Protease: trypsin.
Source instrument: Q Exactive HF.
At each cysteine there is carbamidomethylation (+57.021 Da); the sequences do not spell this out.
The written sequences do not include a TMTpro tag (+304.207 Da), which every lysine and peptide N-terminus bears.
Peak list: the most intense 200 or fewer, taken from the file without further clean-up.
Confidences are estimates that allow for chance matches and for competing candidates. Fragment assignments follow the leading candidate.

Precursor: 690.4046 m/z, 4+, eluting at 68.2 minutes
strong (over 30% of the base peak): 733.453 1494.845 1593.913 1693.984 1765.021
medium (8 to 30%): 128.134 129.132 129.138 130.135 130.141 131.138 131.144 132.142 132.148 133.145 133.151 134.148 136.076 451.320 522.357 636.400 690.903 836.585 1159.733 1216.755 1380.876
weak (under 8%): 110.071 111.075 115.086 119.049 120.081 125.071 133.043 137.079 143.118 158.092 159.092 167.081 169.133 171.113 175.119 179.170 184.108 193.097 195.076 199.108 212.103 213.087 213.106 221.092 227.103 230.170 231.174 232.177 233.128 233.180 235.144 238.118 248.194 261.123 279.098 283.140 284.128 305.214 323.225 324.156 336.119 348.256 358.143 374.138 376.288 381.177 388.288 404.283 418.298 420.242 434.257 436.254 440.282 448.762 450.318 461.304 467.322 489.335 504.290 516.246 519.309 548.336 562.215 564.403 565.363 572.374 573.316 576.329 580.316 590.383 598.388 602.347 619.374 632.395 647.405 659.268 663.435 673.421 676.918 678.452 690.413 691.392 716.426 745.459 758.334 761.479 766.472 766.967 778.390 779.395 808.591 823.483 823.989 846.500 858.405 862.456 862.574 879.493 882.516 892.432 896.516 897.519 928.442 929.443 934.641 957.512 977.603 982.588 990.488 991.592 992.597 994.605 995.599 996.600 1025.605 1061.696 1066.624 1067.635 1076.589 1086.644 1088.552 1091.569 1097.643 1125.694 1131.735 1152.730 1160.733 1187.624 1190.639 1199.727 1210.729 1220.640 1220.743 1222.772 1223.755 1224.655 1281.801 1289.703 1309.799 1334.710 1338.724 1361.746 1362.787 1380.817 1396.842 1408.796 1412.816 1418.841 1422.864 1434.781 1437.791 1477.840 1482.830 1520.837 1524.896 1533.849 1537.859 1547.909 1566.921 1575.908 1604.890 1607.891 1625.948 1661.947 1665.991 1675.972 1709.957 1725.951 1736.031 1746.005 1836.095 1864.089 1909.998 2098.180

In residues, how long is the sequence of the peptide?
Number of residues: 17.

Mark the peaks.
| m/z | ion |
|---|---|
| 451.320 | y1 |
| 522.357 | y2 |
| 636.400 | y3 |
| 733.453 | y4 |
| 896.516 | y5 |
| 448.762 | y5++ |
| 1066.624 | y7 |
| 404.283 | b1 |
| 836.585 | b2 |
| 467.322 | b3++ |
| 1159.733 | b5 |
| 1216.755 | b6 |
| 1494.845 | b8 |
| 1593.913 | b9 |
| 882.516 | b11++ |
| 619.374 | y3-NH3 |
| 716.426 | y4-NH3 |
| 879.493 | y5-NH3 |
| 1199.727 | b6-NH3 |
| 1362.787 | b7-NH3 |
| 1575.908 | b9-H2O |
| 1746.005 | b11-H2O |
| 376.288 | a1 |
| 808.591 | a2 |
| 1131.735 | a5 |
| 143.118 | int(VA-CO) |
| 171.113 | int(VA) |
| 184.108 | int(PN-CO) |
| 193.097 | int(GY-CO) |
| 199.108 | int(PE-CO) |
| 212.103 | int(PN) |
| 221.092 | int(GY) |
| 227.103 | int(PE) |
| 233.128 | int(YP-CO) |
| 261.123 | int(YP) |
| 279.098 | int(YD) |
| 283.140 | int(PNA) |
| 324.156 | int(PPE) |
| 336.119 | int(GYD) |
| 381.177 | int(PPEG) |
| 562.215 | int(PEGYD) |
| 659.268 | int(PPEGYD) |
| 136.076 | imm Y |
| 305.214 | cleaved tag |
| 128.134 | reporter |
| 129.132 | reporter |
| 129.138 | reporter |
| 130.135 | reporter |
| 130.141 | reporter |
| 131.138 | reporter |
| 131.144 | reporter |
| 132.142 | reporter |
| 132.148 | reporter |
| 133.145 | reporter |
| 133.151 | reporter |
| 134.148 | reporter |
| 137.079 | imm Y 13C |
| 213.106 | int(PN) 13C |
| 897.519 | y5 13C |
| 1067.635 | y7 13C |
| 1160.733 | b5 13C |

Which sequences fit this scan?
{"VKPPEGYDVVAVYPNAK": "almost certain, 99%"}

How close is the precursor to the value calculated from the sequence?
Calc. m/z 690.4044, error +0.2 ppm.

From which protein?
PDZ and LIM domain protein 4 (Pdlim4, P36202), residues 310 to 326; it is shared, with other genes numbering 1.

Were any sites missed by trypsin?
No missed sites.

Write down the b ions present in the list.
b1, b2, b3, b5, b6, b8, b9 and b11.